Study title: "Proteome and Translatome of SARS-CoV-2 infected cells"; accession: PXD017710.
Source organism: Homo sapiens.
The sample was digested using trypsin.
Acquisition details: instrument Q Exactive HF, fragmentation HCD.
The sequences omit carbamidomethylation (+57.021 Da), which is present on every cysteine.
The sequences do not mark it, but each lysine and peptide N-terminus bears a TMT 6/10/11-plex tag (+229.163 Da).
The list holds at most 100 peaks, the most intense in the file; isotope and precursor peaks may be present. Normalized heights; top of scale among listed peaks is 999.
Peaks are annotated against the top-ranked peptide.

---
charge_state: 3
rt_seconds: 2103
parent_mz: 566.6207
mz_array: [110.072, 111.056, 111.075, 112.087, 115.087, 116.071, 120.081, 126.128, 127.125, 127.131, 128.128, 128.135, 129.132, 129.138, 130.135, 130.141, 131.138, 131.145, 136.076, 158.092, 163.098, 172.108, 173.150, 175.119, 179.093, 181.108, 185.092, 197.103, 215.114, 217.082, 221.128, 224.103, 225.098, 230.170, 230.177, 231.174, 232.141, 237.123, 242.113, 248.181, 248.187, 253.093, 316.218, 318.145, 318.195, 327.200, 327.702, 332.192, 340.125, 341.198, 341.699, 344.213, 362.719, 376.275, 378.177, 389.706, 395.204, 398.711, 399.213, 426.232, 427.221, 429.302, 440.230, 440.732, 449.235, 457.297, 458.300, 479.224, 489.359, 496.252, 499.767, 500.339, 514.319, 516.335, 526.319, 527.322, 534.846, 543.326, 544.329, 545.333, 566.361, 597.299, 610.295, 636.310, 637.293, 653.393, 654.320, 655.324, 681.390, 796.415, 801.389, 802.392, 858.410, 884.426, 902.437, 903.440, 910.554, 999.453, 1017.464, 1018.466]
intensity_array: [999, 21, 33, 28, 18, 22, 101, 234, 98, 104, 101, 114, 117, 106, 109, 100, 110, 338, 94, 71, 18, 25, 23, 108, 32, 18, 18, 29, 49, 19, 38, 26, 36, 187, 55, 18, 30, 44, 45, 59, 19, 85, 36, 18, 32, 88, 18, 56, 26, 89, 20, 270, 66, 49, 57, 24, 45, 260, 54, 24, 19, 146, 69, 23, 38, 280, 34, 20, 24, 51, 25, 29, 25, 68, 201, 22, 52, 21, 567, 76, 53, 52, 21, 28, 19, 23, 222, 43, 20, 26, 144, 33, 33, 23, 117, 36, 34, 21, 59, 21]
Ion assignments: y1+ +R at 175.12; y2+ +G at 232.14; y3+ +Y at 395.20; y4+ +T at 496.25; y5+ +T at 597.30; y6+ +G at 654.32; y7+ +F at 801.39; y8+ +T at 902.44; y9+ +D at 1017.46; b1+ +N at 344.21; b2+ +I at 457.30; b3+ +S at 544.33; b4+ +H at 681.39; b4++ at 341.20; b5+ +D at 796.42; b5++ at 398.71; b6++ +T at 449.24; y1-NH3+ at 158.09; y2-NH3+ at 215.11; y3-NH3+ at 378.18; y4-NH3+ at 479.22; y6-H2O+ at 636.31; y6-NH3+ at 637.29; y8-H2O+ at 884.43; y9-H2O+ at 999.45; b3-H2O+ at 526.32; b4-H2O++ at 332.19; b5-H2O++ at 389.71; b6-H2O++ at 440.23; a1+ at 316.22; a2+ at 429.30; a3+ at 516.34; a4+ at 653.39; int(SH-CO) at 197.10; int(DT) at 217.08; int(SH) at 225.10; int(HD) at 253.09; int(SHD) at 340.13; imm(H) at 110.07; imm(R-NH3) at 112.09; imm(F) at 120.08; imm(Y) at 136.08; intact tag at 230.17; tag reporter at 126.13; tag reporter at 127.13; tag reporter at 127.13; tag reporter at 128.13; tag reporter at 128.14; tag reporter at 129.13; tag reporter at 129.14; tag reporter at 130.14; tag reporter at 130.14; tag reporter at 131.14; tag reporter at 131.15; imm(H) isotope at 111.08; intact tag isotope at 231.17; b4++ isotope at 341.70; b5++ isotope at 399.21; b6-H2O++ isotope at 440.73; b2+ isotope at 458.30; b3-H2O+ isotope at 527.32; b3+ isotope at 545.33; y6+ isotope at 655.32; y7+ isotope at 802.39; y8+ isotope at 903.44; y9+ isotope at 1018.47
Possible identities: {"NISHDTFGTTYGR": 0.99}
Theoretical neutral mass: 1696.8372 Da
Explained intensity: 86%
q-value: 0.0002
Protein: Ribosome production factor 2 homolog (RPF2, Q9H7B2)
Order not shown by the fragments: none